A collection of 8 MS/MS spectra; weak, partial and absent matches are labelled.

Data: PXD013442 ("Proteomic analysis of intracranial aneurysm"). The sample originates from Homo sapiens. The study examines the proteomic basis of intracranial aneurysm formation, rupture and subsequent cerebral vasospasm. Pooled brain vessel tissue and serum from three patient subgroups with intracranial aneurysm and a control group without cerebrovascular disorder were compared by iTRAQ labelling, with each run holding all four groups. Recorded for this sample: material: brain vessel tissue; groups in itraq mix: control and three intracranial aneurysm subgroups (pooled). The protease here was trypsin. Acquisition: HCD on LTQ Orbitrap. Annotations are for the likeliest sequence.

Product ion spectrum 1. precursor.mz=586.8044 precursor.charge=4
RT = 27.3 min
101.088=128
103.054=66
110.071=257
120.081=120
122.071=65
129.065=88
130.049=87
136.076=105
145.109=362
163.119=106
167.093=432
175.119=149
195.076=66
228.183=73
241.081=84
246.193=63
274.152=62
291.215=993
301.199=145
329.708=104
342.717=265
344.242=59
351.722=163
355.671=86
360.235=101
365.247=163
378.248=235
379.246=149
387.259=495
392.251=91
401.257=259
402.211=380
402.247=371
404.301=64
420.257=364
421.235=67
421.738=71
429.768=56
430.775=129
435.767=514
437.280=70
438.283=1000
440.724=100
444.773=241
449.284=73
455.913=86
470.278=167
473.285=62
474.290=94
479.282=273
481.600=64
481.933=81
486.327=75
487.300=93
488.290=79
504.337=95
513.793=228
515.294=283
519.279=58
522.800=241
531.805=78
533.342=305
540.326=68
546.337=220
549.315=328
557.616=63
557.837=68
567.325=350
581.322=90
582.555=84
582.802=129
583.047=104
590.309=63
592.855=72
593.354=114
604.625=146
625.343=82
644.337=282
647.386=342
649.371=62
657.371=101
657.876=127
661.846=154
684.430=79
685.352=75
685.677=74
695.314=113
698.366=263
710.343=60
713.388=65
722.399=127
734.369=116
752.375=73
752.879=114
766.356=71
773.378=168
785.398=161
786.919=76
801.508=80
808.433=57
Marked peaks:
- 291.215: y1
- 420.257: y2
- 533.342: y3
- 647.386: y4
- 421.235: y5(2+)
- 592.855: y7(2+)
- 657.371: y8(2+)
- 481.600: y9(3+)
- 274.152: b1
- 402.211: b2
- 515.294: b3
- 644.337: b4
- 773.378: b5
- 752.375: b10(2+)
- 604.625: b12(3+)
- 402.247: y2-18
- 713.388: y9-17(2+)
- 487.300: a3
- 582.555: precursor-17(4+)
- 473.285: int(EAK(itraq4))
- 110.071: imm(H)
- 145.109: tag ion
- 421.738: y5(2+)+i
- 481.933: y9(3+)+i
- 582.802: precursor-17(4+)+i
- 657.876: y8(2+)+i
- 752.879: b10(2+)+i
First choice: (itraq4)-EQLEEEEEAK(itraq4)H(cam)NLEK(itraq4) [90%]

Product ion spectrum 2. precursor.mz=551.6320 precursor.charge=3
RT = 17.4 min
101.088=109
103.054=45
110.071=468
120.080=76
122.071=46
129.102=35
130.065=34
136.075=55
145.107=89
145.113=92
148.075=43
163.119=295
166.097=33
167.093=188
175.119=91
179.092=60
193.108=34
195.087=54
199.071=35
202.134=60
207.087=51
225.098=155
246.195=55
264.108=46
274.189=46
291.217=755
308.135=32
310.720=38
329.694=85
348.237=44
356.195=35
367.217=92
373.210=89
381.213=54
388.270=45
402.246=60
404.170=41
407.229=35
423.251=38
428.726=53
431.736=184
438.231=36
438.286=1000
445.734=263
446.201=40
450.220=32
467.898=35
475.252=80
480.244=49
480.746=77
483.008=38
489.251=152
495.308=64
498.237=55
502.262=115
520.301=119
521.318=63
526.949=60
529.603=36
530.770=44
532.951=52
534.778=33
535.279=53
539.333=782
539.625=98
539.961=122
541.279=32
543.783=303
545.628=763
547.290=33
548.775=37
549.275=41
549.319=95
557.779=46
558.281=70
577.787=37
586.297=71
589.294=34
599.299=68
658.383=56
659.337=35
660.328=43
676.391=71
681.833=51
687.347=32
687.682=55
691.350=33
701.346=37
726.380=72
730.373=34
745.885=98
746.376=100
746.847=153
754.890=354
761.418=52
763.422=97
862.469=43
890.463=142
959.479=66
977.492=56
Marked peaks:
- 291.217: y1
- 438.286: y2
- 539.333: y3
- 676.391: y4
- 763.422: y5
- 726.380: y12(2+)
- 202.134: b1
- 761.418: b7
- 381.213: b7(2+)
- 890.463: b8
- 445.734: b8(2+)
- 977.492: b9
- 489.251: b9(2+)
- 557.779: b10(2+)
- 681.833: b12(2+)
- 274.189: y1-17
- 521.318: y3-18
- 658.383: y4-18
- 329.694: y4-18(2+)
- 373.210: y5-18(2+)
- 530.770: y9-17(2+)
- 959.479: b9-18
- 480.244: b9-18(2+)
- 548.775: b10-18(2+)
- 599.299: b11-18(2+)
- 862.469: a8
- 545.628: precursor-18(3+)
- 207.087: int(SH-18)
- 225.098: int(SH)
- 110.071: imm(H)
- 120.080: imm(F)
- 549.275: b10-18(2+)+i
First choice: (itraq4)-GFGR(me)GGAESHTFK(itraq4) [70%]; or (itraq4)-GFGRGGAE(me)SHTFK(itraq4) [10%]; or something unlisted [20%]

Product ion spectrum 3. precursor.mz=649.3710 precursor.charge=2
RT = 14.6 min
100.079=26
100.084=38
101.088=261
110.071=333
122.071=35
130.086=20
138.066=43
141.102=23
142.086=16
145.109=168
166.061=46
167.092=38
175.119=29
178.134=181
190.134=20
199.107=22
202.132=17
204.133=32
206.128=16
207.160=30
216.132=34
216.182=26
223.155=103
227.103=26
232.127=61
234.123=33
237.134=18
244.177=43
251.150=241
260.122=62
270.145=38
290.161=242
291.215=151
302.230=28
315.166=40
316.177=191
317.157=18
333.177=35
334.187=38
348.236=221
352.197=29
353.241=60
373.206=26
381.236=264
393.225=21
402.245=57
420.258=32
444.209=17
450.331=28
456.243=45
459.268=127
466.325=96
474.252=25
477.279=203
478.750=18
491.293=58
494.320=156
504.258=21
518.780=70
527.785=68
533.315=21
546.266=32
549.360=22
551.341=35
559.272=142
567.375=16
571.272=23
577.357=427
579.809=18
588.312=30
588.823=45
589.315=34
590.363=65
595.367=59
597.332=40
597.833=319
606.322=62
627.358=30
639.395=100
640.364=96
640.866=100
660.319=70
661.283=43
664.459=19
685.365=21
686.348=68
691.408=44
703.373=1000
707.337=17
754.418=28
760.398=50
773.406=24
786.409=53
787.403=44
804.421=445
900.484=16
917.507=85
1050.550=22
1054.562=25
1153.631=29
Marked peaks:
- 291.215: y1
- 477.279: y2
- 606.322: y3
- 703.373: y4
- 804.421: y5
- 917.507: y6
- 1054.562: y7
- 527.785: y7(2+)
- 244.177: b1
- 381.236: b2
- 494.320: b3
- 595.367: b4
- 459.268: y2-18
- 588.312: y3-18
- 685.365: y4-18
- 686.348: y4-17
- 786.409: y5-18
- 900.484: y6-17
- 518.780: y7-18(2+)
- 577.357: b4-18
- 216.182: a1
- 353.241: a2
- 466.325: a3
- 567.375: a4
- 640.364: precursor-18(2+)
- 199.107: int(TP)
- 223.155: int(HL-28)
- 227.103: int(PE)
- 251.150: int(HL)
- 334.187: int(HLT-18)
- 352.197: int(HLT)
- 110.071: imm(H)
- 145.109: tag ion
- 640.866: precursor-18(2+)+i
First choice: (itraq4)-VHLTPEE(cam)K(itraq4) [65%]; or (itraq4)-VHLTPE(cam)EK(itraq4) [10%]; or something unlisted [25%]

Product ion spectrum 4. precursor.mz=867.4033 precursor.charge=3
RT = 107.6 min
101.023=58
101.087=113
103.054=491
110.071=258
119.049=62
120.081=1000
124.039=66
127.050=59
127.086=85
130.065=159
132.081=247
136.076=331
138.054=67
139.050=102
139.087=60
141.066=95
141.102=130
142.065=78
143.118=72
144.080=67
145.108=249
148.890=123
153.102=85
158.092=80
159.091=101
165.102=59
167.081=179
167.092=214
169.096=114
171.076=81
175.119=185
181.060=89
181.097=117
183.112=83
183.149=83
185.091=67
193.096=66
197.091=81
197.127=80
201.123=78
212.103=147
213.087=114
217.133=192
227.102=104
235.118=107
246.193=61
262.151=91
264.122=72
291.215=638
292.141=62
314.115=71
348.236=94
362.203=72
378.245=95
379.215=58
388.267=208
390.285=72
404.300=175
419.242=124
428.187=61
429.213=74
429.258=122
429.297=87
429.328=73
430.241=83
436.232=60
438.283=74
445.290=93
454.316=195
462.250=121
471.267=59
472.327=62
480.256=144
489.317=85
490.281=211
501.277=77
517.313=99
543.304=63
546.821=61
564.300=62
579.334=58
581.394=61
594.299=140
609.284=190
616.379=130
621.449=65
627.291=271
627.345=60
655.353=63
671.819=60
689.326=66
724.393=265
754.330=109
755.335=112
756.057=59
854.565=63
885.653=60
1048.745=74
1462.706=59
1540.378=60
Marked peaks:
- 175.119: y1
- 262.151: y2
- 594.299: y5
- 754.330: y6
- 379.215: b2
- 480.256: b3
- 627.291: b4
- 158.092: y1-17
- 462.250: b3-18
- 609.284: b4-18
- 120.081: imm(F)
- 145.108: tag ion
- 755.335: y6+i
First choice: (itraq4)-FSTM(ox)PFLFC(cam)NINNVC(cam)NFASR picked at isotope +1 [55%]; or (itraq4)-FSTM(ox)PFLFC(cam)N(deam)INNVC(cam)NFASR [10%]; or (itraq4)-FSTM(ox)PFLFC(cam)NIN(deam)NVC(cam)NFASR [5%]; or (itraq4)-FSTM(ox)PFLFC(cam)NINN(deam)VC(cam)NFASR [5%]; or something unlisted [25%]

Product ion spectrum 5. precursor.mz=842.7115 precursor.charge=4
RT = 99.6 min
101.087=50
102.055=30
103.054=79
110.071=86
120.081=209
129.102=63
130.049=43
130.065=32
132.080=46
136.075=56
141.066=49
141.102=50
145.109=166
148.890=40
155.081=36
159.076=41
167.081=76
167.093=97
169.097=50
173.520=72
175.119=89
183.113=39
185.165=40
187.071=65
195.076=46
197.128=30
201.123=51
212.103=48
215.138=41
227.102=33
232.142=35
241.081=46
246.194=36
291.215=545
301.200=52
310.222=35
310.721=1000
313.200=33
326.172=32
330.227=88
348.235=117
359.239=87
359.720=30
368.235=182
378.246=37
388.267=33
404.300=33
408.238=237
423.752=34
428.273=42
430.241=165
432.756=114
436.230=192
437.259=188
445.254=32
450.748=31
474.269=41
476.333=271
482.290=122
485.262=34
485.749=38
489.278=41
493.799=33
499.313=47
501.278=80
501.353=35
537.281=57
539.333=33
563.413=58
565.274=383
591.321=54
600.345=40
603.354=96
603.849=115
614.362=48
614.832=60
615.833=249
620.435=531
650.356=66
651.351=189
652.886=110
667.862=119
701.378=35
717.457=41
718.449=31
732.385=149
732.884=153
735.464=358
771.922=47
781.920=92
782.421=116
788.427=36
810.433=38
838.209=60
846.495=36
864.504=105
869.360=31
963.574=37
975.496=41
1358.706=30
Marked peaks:
- 291.215: y1
- 563.413: y2
- 620.435: y3
- 310.721: y3(2+)
- 735.464: y4
- 368.235: y4(2+)
- 864.504: y5
- 432.756: y5(2+)
- 963.574: y6
- 482.290: y6(2+)
- 603.354: y8(2+)
- 652.886: y9(2+)
- 232.142: b1
- 436.230: b3
- 565.274: b4
- 667.862: b10(2+)
- 732.385: b11(2+)
- 781.920: b12(2+)
- 810.433: b13(2+)
- 359.720: y4-17(2+)
- 846.495: y5-18
- 423.752: y5-18(2+)
- 408.238: a3
- 537.281: a4
- 141.066: int(AS-18)
- 141.102: int(PA-28)
- 159.076: int(AS)
- 169.097: int(PA)
- 183.113: int(SL-18)
- 187.071: int(GE)
- 201.123: int(SL)
- 227.102: int(EP)
- 330.227: int(GK(itraq4))
- 445.254: int(N(deam)GK(itraq4))
- 102.055: imm(E)
- 120.081: imm(F)
- 145.109: tag ion
- 732.884: b11(2+)+i
- 782.421: b12(2+)+i
First choice: (itraq4)-SGFEPASLK(itraq4)EEVGEEAIVELVEN(deam)GK(itraq4)K(itraq4) picked at isotope +2 [90%]

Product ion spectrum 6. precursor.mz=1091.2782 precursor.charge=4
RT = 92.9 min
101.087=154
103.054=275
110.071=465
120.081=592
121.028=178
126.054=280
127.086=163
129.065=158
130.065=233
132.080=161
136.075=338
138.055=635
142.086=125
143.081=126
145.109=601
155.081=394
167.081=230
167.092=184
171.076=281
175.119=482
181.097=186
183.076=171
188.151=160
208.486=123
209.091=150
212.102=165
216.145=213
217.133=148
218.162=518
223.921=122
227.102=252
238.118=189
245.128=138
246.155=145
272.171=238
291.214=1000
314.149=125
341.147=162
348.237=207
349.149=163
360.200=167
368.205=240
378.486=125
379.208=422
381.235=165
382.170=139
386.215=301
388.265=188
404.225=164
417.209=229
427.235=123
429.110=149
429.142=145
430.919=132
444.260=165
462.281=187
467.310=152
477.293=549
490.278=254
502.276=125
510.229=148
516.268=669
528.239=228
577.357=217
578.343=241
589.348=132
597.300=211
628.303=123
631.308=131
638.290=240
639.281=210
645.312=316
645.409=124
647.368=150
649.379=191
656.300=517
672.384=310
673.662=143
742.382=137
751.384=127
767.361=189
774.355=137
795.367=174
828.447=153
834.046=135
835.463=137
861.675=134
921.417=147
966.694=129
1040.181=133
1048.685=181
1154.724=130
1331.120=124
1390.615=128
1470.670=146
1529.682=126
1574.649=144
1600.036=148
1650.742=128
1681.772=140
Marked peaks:
- 175.119: y1
- 379.208: y3
- 516.268: y4
- 645.312: y5
- 774.355: y6
- 921.417: y7
- 246.155: b1
- 490.278: b3
- 589.348: b4
- 795.367: b14(2+)
- 314.149: y5-18(2+)
- 638.290: y10-18(2+)
- 1681.772: y31-17(2+)
- 672.384: b5-18
- 218.162: a1
- 462.281: a3
- 528.239: int(PGTSGQ)
- 597.300: int(PSVGQQ)
- 110.071: imm(H)
- 120.081: imm(F)
- 136.075: imm(Y)
- 145.109: tag ion
First choice: (itraq4)-TPFVTHPGYDTGN(deam)GIQLPGTSGQQPSVGQQMIFEEHGFR picked at isotope +2 [85%]; or something unlisted [15%]

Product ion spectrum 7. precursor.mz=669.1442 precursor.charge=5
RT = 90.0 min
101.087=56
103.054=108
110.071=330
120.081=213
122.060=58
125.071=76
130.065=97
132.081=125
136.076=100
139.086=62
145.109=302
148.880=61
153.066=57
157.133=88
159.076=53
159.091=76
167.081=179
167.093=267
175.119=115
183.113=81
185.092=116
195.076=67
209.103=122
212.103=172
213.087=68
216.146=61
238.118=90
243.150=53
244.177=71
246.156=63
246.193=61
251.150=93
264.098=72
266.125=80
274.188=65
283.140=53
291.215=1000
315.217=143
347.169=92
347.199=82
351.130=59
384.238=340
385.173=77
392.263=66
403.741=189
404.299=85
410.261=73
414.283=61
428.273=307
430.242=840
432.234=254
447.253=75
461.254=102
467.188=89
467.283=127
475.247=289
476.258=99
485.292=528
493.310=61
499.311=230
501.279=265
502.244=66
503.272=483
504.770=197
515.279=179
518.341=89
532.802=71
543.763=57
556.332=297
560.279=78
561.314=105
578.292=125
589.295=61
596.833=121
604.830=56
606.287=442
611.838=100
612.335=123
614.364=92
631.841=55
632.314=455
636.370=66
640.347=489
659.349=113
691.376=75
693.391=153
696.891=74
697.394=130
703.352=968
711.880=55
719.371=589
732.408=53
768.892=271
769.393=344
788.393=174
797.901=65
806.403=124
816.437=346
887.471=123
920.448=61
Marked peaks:
- 291.215: y1
- 485.292: y2
- 243.150: y2(2+)
- 556.332: y3
- 693.391: y4
- 347.199: y4(2+)
- 403.741: y5(2+)
- 461.254: y6(2+)
- 504.770: y7(2+)
- 561.314: y8(2+)
- 596.833: y9(2+)
- 640.347: y10(2+)
- 696.891: y11(2+)
- 732.408: y12(2+)
- 244.177: b1
- 315.217: b2
- 430.242: b3
- 501.279: b4
- 614.364: b5
- 768.892: b14(2+)
- 274.188: y1-17
- 467.283: y2-18
- 697.394: b6-18
- 283.140: int(PNA)
- 467.188: int(HVDD)
- 110.071: imm(H)
- 145.109: tag ion
- 769.393: b14(2+)+i
First choice: (itraq4)-VADALTNAVAHVDDMPNALSALSDLHAH(cam)K(itraq4) [60%]; or (itraq4)-VADALTNAVAHVDDMPNALSALSDLH(cam)AHK(itraq4) [25%]

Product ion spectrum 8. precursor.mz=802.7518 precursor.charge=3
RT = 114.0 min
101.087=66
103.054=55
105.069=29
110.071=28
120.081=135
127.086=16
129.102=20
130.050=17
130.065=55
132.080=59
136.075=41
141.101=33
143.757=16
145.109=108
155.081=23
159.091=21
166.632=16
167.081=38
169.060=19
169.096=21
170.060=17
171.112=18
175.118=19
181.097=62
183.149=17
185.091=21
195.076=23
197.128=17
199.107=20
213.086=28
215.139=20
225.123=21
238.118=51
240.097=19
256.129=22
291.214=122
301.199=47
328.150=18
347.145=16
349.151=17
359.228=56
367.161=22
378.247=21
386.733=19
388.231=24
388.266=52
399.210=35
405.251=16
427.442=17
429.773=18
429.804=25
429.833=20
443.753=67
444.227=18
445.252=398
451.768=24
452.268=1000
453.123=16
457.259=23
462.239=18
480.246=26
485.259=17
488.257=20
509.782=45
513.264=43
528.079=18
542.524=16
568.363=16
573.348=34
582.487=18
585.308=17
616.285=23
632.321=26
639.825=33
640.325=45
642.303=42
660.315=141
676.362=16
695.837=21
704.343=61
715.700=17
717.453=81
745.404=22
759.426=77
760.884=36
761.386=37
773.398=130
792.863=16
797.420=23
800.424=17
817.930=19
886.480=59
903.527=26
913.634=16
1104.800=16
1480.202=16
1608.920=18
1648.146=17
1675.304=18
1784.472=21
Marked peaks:
- 291.214: y1
- 388.231: y2
- 445.252: y3
- 717.453: y4
- 359.228: y4(2+)
- 903.527: y5
- 452.268: y5(2+)
- 509.782: y6(2+)
- 639.825: y8(2+)
- 704.343: y9(2+)
- 760.884: y10(2+)
- 660.315: b5
- 773.398: b6
- 886.480: b7
- 443.753: y5-17(2+)
- 695.837: y9-17(2+)
- 513.264: b4-18
- 642.303: b5-18
- 632.321: a5
- 745.404: a6
- 127.086: int(GP-28)
- 155.081: int(GP)
- 171.112: int(PT-28)
- 181.097: int(PT-18)
- 199.107: int(PT)
- 238.118: int(GPT-18)
- 256.129: int(GPT)
- 328.150: int(PTE)
- 159.091: imm(W)
- 145.109: tag ion
- 640.325: y8(2+)+i
- 761.386: y10(2+)+i
First choice: (itraq4)-MGPTELLIEMEDWK(itraq4)GD(-h2o)K(itraq4) [90%]